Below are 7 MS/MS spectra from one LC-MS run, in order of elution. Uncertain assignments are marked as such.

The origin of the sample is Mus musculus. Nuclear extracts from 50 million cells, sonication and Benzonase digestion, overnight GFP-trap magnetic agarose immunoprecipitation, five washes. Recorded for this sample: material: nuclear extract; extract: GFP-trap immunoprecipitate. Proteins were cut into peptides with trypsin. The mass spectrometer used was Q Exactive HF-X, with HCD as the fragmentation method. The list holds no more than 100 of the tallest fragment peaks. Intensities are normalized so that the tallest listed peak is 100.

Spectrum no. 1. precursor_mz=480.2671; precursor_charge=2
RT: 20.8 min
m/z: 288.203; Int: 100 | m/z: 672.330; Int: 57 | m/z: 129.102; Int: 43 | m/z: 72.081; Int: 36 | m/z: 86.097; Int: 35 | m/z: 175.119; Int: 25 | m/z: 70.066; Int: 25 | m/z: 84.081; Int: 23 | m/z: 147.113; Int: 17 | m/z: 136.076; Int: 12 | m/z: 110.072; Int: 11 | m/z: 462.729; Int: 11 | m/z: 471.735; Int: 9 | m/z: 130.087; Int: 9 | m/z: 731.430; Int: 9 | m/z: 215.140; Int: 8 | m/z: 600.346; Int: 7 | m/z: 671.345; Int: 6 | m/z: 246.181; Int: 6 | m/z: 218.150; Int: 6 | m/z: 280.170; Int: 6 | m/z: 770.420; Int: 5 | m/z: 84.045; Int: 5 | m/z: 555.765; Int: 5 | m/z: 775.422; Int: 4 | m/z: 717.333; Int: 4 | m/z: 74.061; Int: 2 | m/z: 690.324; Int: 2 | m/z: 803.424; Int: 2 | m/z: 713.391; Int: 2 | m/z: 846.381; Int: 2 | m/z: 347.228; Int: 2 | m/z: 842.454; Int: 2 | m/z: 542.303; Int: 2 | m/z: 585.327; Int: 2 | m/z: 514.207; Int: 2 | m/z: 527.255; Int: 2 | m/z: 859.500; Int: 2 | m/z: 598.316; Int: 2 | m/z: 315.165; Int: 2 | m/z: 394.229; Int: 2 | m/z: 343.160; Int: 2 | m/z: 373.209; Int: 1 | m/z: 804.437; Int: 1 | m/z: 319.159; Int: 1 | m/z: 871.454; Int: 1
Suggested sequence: no peptide assigned

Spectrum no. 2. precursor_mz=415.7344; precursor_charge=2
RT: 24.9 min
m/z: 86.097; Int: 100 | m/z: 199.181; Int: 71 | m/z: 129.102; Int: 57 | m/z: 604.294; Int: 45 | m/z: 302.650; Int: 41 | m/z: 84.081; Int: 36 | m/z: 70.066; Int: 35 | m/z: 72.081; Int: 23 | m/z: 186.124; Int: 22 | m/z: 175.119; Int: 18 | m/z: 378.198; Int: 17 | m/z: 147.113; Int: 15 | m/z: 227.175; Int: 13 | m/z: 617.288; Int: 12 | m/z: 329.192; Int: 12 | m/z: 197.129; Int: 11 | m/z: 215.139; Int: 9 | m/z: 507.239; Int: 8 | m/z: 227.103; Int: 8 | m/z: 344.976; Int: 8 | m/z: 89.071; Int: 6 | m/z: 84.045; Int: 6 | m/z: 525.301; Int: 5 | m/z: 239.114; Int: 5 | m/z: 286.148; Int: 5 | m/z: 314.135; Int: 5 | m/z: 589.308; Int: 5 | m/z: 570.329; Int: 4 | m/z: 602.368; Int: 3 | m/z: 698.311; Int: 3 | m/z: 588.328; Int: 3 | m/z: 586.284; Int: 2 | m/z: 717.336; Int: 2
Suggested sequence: LIPESSGK
Chance of being right: 80%
Other contenders: something else (20%)
Fragment assignments: 70.066 (imm(P)); 84.045 (imm(E-H2O)); 84.081 (imm(K-NH3)); 86.097 (imm(L/I)); 129.102 (y1-H2O); 147.113 (y1); 186.124 (y2-H2O); 199.181 (a2); 227.103 (internal PE); 227.175 (b2); 302.650 (y6^2); 314.135 (internal PES); 378.198 (y4); 507.239 (y5); 586.284 (y6-H2O); 604.294 (y6)

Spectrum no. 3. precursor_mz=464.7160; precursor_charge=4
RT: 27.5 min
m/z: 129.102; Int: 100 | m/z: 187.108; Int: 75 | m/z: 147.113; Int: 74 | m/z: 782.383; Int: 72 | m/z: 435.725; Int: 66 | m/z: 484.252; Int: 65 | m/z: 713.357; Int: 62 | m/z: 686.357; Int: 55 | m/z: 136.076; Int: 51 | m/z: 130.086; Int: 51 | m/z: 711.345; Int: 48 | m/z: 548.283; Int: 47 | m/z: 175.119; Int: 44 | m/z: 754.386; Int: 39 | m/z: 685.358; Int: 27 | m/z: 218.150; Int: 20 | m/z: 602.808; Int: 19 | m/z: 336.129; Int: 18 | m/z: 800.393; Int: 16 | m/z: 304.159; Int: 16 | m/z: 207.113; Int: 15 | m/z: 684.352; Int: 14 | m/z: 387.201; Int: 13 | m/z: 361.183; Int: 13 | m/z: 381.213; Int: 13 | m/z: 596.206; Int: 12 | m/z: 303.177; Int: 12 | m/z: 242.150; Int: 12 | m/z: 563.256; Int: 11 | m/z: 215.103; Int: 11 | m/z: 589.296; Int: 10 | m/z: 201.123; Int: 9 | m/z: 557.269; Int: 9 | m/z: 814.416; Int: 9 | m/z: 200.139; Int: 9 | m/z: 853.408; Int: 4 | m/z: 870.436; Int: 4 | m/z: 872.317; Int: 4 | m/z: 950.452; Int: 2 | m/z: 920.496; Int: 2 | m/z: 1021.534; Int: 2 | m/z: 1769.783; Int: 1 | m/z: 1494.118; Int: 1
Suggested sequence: QSHMEEFPPPSREER
Chance of being right: 90%
Fragment assignments: 175.119 (y1); 304.159 (y2); 336.129 (b3-NH3); 387.201 (y6^2); 435.725 (y7^2); 484.252 (y8^2); 589.296 (y4); 596.206 (b5-NH3); 853.408 (y7-NH3); 870.436 (y7); 872.317 (b7-NH3); 950.452 (y8-NH3)

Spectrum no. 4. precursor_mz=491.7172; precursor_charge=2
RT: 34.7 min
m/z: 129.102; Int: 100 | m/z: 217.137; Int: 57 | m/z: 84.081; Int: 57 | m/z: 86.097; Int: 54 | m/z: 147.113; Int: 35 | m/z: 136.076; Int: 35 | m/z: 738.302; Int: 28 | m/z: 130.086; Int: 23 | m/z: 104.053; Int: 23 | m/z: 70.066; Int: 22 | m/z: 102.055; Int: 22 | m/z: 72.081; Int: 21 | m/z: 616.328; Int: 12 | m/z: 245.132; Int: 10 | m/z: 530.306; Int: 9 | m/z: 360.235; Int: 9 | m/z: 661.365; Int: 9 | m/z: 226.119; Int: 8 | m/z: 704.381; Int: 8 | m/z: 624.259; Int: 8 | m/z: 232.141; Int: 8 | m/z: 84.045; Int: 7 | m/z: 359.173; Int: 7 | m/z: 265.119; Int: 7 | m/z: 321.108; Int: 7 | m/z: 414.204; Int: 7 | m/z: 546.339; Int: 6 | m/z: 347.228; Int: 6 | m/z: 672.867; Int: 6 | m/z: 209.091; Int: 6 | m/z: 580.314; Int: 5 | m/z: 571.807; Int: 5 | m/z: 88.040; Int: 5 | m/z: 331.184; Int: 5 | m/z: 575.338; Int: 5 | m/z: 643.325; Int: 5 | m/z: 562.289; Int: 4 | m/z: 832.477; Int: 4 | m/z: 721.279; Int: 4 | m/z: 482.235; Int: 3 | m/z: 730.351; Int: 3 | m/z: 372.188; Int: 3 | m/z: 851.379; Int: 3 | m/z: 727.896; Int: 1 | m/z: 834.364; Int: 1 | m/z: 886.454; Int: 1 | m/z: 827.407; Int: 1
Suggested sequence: MINMGSACR
Chance of being right: 40%
Other contenders: something else (60%)
Fragment assignments: 86.097 (imm(L/I)); 104.053 (imm(M)); 217.137 (a2); 245.132 (b2); 359.173 (b3); 624.259 (y6); 721.279 (y7-NH3); 738.302 (y7); 834.364 (y8-NH3); 851.379 (y8)

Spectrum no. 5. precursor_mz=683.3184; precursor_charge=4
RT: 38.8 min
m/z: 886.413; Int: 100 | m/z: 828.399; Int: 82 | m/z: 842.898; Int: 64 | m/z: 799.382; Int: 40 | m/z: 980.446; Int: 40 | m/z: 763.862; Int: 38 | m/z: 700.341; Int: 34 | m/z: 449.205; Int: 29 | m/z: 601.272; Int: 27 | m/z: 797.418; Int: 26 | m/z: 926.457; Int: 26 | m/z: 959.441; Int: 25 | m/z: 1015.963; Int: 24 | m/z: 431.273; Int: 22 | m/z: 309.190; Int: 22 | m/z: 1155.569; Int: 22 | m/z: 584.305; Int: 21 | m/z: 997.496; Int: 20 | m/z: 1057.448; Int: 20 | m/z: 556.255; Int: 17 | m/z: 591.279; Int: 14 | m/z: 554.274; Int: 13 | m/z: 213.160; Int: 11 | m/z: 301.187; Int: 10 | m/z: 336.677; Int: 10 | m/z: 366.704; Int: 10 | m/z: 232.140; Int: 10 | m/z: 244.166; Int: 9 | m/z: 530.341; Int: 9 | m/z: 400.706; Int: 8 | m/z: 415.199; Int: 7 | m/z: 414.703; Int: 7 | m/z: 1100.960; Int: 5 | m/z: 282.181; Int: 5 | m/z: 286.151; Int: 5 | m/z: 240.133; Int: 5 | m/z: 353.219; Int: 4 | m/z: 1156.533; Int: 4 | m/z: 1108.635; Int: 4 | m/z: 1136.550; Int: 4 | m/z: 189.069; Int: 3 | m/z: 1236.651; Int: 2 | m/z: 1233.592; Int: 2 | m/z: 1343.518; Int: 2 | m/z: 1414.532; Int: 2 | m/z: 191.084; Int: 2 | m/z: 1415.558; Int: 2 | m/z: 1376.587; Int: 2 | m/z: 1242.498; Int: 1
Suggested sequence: not identified

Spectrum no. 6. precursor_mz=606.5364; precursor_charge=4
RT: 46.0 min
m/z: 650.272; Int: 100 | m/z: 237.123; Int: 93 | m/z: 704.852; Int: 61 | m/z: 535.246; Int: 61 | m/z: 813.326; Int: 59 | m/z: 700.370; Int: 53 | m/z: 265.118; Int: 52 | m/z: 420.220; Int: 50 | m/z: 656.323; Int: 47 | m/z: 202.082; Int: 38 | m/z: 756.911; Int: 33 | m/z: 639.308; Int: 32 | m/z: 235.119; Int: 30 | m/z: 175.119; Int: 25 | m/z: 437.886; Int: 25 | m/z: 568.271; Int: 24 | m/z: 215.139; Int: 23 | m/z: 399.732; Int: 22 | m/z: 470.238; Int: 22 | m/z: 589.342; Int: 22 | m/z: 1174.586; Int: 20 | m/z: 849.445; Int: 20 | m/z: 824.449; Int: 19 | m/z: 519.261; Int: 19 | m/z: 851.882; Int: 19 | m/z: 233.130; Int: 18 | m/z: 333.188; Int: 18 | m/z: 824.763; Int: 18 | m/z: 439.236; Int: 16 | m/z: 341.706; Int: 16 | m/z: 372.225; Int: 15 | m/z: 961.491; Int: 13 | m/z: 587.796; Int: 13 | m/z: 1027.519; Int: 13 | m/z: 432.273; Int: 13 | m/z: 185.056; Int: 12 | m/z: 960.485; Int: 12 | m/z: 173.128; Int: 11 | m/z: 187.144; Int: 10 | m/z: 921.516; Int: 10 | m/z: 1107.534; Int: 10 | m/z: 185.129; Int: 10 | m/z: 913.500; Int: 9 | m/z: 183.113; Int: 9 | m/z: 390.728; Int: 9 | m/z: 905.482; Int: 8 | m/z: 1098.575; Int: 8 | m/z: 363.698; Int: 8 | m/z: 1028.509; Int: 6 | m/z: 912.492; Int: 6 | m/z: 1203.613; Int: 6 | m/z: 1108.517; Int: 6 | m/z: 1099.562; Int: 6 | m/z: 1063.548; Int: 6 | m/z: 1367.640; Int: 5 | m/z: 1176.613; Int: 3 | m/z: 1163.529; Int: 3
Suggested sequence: unassigned

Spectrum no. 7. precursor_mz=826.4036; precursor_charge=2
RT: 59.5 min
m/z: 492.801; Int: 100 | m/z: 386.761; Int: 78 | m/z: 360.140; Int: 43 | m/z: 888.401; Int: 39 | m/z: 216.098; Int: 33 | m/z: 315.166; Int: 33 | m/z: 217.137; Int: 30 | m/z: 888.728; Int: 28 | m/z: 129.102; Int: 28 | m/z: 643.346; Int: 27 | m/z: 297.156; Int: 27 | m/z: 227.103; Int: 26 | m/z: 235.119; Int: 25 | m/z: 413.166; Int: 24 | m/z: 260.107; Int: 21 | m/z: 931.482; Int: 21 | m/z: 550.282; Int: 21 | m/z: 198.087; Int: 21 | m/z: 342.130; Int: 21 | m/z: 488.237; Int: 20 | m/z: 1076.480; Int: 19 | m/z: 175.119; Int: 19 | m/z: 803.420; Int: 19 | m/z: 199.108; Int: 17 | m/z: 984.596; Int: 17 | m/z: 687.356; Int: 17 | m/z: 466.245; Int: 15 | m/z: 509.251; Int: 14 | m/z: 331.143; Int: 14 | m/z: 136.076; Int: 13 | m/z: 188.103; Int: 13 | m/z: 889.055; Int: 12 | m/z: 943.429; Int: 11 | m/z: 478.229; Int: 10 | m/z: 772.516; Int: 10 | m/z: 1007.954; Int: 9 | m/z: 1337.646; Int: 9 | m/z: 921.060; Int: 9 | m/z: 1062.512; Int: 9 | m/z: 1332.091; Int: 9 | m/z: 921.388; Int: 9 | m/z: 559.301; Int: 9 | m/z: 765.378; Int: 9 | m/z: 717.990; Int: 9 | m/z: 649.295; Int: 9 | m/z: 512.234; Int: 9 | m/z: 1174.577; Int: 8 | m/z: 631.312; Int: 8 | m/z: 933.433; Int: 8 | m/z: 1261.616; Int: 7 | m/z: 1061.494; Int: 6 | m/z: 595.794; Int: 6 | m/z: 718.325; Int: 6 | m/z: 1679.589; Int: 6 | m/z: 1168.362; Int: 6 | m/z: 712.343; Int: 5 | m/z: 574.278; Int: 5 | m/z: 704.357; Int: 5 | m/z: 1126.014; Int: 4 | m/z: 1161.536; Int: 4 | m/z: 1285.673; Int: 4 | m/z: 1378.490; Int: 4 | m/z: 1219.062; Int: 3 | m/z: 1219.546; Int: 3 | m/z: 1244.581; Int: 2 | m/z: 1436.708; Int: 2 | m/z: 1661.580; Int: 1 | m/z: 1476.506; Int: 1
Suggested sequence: unassigned